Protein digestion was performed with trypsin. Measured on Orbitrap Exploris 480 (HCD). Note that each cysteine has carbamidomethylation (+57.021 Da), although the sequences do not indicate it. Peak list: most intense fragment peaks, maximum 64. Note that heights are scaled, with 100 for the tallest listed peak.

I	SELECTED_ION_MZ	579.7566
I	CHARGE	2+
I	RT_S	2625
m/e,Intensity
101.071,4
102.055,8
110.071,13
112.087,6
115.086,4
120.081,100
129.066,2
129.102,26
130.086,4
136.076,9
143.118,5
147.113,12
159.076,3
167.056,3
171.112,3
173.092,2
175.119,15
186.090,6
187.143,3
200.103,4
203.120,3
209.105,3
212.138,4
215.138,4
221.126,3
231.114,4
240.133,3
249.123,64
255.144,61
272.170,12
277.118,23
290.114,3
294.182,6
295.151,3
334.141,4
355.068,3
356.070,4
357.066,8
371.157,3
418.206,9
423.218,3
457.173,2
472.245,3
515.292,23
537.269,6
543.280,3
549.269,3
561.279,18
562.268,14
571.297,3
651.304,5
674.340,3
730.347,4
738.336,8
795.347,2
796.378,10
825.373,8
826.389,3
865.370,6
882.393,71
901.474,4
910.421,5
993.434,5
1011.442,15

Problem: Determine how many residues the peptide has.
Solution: 10 residues in total.

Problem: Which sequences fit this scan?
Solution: FEGSSNNEFK
Probability correct: 99%

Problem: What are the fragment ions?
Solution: 147.113 [y1], 294.182 [y2], 423.218 [y3], 537.269 [y4], 651.304 [y5], 738.336 [y6], 825.373 [y7], 882.393 [y8], 1011.442 [y9], 277.118 [b2], 334.141 [b3], 129.102 [y1-H2O], 130.086 [y1-NH3], 865.370 [y8-NH3], 993.434 [y9-H2O], 249.123 [a2], 102.055 [imm. E], 120.081 [imm. F]